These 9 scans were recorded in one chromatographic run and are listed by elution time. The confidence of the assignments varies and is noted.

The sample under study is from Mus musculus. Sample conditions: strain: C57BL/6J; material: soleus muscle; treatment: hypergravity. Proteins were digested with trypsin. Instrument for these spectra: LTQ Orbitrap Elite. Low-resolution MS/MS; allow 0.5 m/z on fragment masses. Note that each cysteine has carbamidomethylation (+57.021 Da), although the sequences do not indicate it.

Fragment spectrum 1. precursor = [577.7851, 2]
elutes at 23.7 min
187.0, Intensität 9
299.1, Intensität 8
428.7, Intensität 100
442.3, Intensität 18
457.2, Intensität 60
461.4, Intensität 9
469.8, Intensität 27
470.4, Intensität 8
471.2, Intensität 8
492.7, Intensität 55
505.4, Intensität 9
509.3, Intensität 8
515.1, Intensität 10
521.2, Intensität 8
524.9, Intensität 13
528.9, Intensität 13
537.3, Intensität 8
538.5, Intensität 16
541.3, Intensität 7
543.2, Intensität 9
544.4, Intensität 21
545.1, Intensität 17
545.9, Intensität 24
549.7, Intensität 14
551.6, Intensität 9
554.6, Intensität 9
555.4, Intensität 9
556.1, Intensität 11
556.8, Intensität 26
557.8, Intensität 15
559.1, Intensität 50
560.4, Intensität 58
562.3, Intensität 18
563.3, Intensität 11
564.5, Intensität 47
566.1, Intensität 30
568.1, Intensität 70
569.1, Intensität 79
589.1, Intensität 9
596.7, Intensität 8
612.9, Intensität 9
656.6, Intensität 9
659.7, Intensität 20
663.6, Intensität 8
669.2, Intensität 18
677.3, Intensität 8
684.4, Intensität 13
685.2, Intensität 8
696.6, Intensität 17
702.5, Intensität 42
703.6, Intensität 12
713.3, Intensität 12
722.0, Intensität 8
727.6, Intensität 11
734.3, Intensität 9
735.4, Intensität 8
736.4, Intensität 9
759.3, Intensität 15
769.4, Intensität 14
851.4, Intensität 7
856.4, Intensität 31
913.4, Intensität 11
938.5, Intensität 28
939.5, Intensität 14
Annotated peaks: y7 or b7 at 684.4; parent-H2O++ at 569.1
Candidates: {"[Acetyl]-MEPAAAAPAQR": "about even, 45%"}

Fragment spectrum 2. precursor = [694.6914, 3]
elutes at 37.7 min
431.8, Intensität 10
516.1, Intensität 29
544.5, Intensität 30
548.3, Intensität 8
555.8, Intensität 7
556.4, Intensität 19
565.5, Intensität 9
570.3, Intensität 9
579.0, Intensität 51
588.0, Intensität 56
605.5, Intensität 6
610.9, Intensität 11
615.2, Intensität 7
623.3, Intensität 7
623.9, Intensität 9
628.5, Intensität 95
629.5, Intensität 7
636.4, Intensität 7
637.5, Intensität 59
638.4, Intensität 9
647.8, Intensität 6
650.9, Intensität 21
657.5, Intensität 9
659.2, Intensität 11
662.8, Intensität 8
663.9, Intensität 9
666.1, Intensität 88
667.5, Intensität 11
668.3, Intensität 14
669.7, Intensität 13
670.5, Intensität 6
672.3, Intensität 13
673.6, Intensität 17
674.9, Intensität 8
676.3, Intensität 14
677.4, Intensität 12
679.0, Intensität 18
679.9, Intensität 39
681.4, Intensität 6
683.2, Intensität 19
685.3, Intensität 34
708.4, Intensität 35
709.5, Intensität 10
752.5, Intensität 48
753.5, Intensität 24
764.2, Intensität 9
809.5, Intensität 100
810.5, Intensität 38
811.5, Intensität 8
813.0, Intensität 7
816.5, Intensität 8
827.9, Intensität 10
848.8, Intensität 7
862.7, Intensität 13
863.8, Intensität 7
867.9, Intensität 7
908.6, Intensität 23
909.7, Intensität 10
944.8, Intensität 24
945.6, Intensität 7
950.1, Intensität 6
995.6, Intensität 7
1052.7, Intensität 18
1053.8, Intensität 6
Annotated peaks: y7 at 685.3; y10 at 995.6; y11 at 1052.7; y13++ at 610.9; b8 at 708.4; b10++ at 431.8; b12++ at 516.1; b13++ at 544.5; b19++ at 813.0; y7-NH3 at 668.3; b8 iso1 at 709.5; y11 iso1 at 1053.8
Candidates: {"GPPGERGGPGPAGPRGVAGEPGR": "about even, 45%"}

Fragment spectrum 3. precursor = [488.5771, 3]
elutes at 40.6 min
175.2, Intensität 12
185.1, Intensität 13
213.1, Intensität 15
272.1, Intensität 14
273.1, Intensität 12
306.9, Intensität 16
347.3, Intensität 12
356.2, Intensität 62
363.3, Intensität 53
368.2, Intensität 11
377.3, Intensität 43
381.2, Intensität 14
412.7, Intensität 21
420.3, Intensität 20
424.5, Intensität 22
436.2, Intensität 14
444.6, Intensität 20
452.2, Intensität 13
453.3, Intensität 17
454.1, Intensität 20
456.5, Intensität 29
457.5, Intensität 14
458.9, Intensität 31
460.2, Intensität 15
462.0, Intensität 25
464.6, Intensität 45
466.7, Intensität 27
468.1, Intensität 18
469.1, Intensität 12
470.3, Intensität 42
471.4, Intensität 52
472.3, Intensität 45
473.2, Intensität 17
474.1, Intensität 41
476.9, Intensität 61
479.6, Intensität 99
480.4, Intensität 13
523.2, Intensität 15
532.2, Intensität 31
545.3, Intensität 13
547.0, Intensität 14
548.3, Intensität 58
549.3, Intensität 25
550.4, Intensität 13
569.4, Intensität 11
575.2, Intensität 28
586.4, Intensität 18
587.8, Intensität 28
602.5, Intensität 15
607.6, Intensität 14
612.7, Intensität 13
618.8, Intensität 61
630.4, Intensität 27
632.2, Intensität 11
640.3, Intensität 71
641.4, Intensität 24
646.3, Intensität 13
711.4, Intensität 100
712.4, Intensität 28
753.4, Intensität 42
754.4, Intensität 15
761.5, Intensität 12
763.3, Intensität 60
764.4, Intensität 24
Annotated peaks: y4 at 420.3; y5 at 548.3; y6 at 711.4; y6++ at 356.2; y7++ at 412.7; b6 at 640.3; b7 at 753.4; b7++ at 377.3; b8++ at 458.9; b5-NH3 at 460.2; y5 iso1 at 549.3; b6 iso1 at 641.4; y6 iso1 at 712.4; b7 iso1 at 754.4
Candidates: {"SGKGFYIYQEGSK": "almost certain, 99%"}

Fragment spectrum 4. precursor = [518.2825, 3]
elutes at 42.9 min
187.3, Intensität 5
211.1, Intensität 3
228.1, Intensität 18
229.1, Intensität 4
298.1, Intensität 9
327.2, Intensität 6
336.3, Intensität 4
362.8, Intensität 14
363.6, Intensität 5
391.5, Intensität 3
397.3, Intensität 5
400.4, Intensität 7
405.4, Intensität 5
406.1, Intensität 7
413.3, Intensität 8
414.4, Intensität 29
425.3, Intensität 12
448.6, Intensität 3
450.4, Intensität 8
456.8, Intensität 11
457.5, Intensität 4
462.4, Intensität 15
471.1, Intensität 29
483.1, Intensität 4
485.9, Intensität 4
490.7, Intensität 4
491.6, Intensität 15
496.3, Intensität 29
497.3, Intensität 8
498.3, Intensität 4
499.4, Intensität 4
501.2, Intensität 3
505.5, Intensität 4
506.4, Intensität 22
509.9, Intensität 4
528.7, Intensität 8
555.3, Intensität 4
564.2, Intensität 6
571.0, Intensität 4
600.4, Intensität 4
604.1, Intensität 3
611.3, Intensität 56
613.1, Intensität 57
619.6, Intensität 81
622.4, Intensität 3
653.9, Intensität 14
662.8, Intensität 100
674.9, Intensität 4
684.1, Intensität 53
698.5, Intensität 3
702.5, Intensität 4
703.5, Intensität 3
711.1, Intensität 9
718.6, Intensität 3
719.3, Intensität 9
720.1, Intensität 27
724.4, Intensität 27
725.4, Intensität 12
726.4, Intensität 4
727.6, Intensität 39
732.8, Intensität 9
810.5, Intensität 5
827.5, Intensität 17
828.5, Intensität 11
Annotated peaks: y8++ at 471.1; y9++ at 506.4; y12++ at 662.8; y13++ at 719.3; y12-H2O++ at 653.9; b2-H2O at 211.1; y7++ or b8++ at 414.4; b8 or y7 at 827.5
Candidates: {"DIIISAITEGHLDR": "highly likely, 90%"}

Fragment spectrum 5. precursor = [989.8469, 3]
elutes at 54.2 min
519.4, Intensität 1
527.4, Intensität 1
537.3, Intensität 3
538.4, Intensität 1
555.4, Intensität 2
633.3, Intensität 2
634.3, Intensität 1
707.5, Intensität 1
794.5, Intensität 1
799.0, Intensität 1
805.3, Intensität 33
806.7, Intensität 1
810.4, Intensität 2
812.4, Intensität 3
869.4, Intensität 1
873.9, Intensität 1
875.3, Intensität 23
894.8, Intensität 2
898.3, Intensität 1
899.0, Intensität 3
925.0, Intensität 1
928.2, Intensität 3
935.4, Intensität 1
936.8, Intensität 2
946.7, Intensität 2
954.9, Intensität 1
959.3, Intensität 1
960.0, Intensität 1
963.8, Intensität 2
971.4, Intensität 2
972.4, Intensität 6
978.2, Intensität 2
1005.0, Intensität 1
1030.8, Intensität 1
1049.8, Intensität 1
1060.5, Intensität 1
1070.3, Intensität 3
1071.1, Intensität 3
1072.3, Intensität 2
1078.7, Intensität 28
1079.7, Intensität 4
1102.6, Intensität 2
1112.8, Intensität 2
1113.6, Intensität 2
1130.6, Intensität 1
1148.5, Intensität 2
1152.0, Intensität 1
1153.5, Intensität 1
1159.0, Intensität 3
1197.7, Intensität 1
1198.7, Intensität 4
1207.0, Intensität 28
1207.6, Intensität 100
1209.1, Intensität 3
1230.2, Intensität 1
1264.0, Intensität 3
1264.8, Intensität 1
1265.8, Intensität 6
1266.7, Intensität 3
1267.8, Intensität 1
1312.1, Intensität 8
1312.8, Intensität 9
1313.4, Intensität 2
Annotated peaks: y12 at 1265.8; y16++ at 810.4; y22++ at 1078.7; y24++ at 1207.0; y24+++ at 805.3; y25++ at 1264.0; y26++ at 1312.1; y26+++ at 875.3; y27+++ at 899.0; b6 at 555.4; b8 at 812.4; b6-H2O at 537.3; b6-H2O iso1 at 538.4; y12 iso1 at 1266.7
Candidates: {"VSSAPIPCPSPSPAPSAVPSPPKNVAAEQK": "highly likely, 90%"}

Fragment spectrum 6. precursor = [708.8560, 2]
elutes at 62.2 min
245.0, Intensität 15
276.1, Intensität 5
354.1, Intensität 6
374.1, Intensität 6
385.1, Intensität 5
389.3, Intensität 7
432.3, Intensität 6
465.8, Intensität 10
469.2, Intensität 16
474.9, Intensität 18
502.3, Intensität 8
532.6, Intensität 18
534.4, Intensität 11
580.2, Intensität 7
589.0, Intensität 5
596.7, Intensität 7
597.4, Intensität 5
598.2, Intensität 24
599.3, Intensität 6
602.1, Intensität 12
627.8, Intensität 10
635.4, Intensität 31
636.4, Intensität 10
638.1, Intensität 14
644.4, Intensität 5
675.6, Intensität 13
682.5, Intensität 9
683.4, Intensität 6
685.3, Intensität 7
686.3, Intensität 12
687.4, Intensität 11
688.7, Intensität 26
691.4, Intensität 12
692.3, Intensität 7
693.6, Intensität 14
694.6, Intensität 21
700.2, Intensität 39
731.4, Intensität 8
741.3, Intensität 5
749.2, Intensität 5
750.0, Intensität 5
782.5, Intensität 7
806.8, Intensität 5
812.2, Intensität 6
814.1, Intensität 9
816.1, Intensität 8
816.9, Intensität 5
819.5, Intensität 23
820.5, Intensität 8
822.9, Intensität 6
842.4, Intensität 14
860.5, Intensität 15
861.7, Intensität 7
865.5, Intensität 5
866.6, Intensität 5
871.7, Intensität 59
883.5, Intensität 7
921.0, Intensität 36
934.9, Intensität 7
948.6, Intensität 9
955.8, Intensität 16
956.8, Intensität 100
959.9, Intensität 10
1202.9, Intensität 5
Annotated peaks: y4 at 534.4; y5 at 635.4; y7 at 819.5; y8 at 948.6; y8++ at 474.9; y9++ at 532.6; b3 at 354.1; b4 at 469.2; b5 at 598.2; b8 at 883.5; y8-H2O++ at 465.8; y11-H2O++ at 644.4; b5-H2O at 580.2; b8-H2O at 865.5; parent-H2O++ at 700.2; b5 iso1 at 599.3; y5 iso1 at 636.4; y7 iso1 at 820.5
Candidates: {"[Gln->pyro-Glu]-QLEDELATMQKK": "almost certain, 99%"}

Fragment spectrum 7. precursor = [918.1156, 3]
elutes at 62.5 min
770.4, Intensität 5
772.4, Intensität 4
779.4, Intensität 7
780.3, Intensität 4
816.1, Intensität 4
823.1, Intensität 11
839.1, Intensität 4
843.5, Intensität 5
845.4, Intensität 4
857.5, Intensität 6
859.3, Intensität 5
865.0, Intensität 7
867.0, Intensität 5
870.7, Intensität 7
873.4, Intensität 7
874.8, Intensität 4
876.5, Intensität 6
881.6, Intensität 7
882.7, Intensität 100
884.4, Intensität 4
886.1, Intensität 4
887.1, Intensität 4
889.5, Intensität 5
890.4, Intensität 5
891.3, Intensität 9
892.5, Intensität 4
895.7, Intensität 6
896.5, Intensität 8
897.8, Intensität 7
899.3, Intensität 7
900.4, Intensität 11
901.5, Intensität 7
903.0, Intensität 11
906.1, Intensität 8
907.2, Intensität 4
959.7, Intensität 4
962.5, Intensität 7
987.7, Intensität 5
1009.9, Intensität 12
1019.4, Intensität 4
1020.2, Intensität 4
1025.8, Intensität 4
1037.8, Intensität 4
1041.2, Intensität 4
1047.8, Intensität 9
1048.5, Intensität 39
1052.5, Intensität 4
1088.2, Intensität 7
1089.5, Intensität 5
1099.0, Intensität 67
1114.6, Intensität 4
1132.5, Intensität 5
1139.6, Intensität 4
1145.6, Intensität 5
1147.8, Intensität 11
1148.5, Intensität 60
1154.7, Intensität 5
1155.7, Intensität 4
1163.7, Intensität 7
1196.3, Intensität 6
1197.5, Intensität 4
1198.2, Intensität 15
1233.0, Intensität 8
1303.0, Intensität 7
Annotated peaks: y7 at 779.4; y15++ at 823.1; y19++ at 1047.8; y20++ at 1099.0; y21++ at 1148.5; y7 iso1 at 780.3
Candidates: {"ASEAVVTGDYDAVHKSTEIPYDLGSK": "highly likely, 90%"}

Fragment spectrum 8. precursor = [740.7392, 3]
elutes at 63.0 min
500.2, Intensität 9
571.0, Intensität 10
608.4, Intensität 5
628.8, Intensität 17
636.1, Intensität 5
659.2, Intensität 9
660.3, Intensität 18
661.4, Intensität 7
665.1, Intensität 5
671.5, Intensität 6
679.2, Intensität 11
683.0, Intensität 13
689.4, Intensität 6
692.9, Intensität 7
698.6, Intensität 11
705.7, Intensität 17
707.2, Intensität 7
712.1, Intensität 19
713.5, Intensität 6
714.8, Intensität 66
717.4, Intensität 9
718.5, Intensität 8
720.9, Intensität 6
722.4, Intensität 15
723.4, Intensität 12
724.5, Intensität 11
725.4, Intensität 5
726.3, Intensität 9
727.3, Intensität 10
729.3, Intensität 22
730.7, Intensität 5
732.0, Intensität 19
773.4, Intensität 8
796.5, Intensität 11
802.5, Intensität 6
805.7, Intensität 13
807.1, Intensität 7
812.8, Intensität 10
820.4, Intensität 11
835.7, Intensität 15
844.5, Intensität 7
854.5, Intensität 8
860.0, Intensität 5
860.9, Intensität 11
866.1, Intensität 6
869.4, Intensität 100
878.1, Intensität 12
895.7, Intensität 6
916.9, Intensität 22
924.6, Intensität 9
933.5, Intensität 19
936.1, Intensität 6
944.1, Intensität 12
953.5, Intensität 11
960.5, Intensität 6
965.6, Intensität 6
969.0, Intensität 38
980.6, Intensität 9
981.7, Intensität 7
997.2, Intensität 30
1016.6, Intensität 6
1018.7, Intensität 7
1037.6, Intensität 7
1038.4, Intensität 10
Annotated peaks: y5 at 608.4; y9++ at 571.0; y14++ at 820.4; y15++ at 869.4; y17++ at 969.0; b10 at 965.6; b15++ at 807.1; b19++ at 1037.6; b13++ or y18+++ at 679.2
Candidates: {"ANVAKPGLVDDFEKKYNALK": "highly likely, 90%"}

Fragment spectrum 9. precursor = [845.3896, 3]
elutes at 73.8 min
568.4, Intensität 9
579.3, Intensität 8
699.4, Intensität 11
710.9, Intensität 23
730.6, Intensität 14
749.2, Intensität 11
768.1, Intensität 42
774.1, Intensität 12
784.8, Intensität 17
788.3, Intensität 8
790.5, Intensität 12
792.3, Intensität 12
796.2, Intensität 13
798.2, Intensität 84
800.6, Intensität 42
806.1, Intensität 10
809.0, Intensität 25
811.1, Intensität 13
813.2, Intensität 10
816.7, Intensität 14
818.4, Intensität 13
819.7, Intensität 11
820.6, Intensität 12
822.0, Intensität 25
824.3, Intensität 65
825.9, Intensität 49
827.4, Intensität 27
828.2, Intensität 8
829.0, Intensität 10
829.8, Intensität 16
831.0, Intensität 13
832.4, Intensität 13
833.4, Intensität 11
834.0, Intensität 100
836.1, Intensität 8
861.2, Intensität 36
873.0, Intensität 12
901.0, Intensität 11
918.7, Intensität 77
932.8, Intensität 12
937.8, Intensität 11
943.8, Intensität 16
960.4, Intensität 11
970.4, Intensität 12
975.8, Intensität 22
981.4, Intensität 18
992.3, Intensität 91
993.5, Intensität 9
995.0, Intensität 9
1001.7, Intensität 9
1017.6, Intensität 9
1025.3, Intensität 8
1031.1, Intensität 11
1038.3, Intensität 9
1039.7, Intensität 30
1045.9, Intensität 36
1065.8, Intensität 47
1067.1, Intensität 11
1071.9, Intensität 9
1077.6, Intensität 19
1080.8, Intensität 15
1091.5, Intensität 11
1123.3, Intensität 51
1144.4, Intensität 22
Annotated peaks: y5 at 579.3; y15++ at 768.1; y17++ at 861.2; y18++ at 918.7; y19++ at 992.3; y20++ at 1065.8; y21++ at 1123.3; y22+++ at 798.2; b6 at 699.4; y13++ or y20+++ at 710.9
Candidates: {"AAFDM[Oxidation]FDADGGGDISVKELGTVM[Oxidation]R": "highly likely, 90%"}